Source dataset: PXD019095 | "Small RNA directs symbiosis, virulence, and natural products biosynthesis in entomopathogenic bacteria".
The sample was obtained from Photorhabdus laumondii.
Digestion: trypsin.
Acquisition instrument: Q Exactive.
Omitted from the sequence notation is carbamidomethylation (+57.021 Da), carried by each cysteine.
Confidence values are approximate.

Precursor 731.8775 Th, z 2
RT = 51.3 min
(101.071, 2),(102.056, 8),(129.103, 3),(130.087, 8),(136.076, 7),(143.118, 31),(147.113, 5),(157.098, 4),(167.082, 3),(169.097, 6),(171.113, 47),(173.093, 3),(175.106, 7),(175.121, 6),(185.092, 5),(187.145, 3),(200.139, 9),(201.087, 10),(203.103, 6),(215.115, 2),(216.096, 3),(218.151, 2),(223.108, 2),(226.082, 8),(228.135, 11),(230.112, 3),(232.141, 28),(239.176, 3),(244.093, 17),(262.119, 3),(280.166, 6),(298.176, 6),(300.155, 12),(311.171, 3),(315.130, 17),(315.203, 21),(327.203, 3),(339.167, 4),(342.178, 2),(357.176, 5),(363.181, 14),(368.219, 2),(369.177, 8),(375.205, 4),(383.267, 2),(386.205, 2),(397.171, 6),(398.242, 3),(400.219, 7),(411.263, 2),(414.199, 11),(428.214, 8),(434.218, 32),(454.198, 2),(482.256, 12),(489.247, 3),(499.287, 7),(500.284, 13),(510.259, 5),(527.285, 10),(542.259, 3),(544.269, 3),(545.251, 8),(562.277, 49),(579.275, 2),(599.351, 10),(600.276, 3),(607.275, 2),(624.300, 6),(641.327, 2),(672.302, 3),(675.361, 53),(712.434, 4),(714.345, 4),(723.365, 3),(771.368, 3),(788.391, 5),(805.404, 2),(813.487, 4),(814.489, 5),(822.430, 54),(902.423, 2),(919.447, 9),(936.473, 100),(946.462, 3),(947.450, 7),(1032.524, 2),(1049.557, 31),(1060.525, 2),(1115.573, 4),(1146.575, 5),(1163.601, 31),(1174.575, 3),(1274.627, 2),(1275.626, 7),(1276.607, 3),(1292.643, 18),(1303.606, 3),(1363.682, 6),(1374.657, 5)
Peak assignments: 175.121 is y1 +R, 232.141 is y2 +G, 363.181 is y3 +M, 434.218 is y4 +A, 562.277 is y5 +Q, 675.361 is y6 +I, 822.430 is y7 +F, 936.473 is y8 +N, 1049.557 is y9 +L, 1163.601 is y10 +N, 1292.643 is y11 +E, 1363.682 is y12 +A, 171.113 is b2 +VA, 300.155 is b3 +E, 414.199 is b4 +N, 527.285 is b5 +L, 641.327 is b6 +N, 788.391 is b7 +F, 215.115 is y2-NH3, 545.251 is y5-NH3, 805.404 is y7-NH3, 919.447 is y8-NH3, 1032.524 is y9-NH3, 1146.575 is y10-NH3, 1274.627 is y11-H2O, 1275.626 is y11-NH3, 397.171 is b4-NH3, 510.259 is b5-NH3, 624.300 is b6-NH3, 771.368 is b7-NH3, 143.118 is a2, 386.205 is a4, 499.287 is a5, 723.365 is prec-NH3^2, 173.093 is internal AE-CO, 200.139 is internal NL-CO, 201.087 is internal AE, 216.096 is internal EN-CO, 226.082 is internal EN-H2O, 228.135 is internal NL, 244.093 is internal EN, 262.119 is internal NF, 315.130 is internal AEN, 339.167 is internal ENL-H2O, 342.178 is internal NLN, 357.176 is internal ENL, 375.205 is internal LNF, 428.214 is internal AENL, 489.247 is internal NLNF, 101.071 is Q immonium, 102.056 is E immonium
Candidate: VAENLNFIQAMGR (prob. 99%)
Formula: C63H103N19O19S
Monoisotopic mass: 1461.7398 Da
Mass error: +0.4 ppm
Intensity explained: 76%
Cleavages seen: 12 of 12
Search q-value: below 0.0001
Taxon: Photorhabdus laumondii
Probably co-isolated: TTPSIIAYTQDGETLVGQPAK (3+, m/z 730.71): 147.113 is y1, 203.103 is b2, 218.151 is y2, 315.203 is y3, 500.284 is y5, 599.351 is y6, 712.434 is y7, 813.487 is y8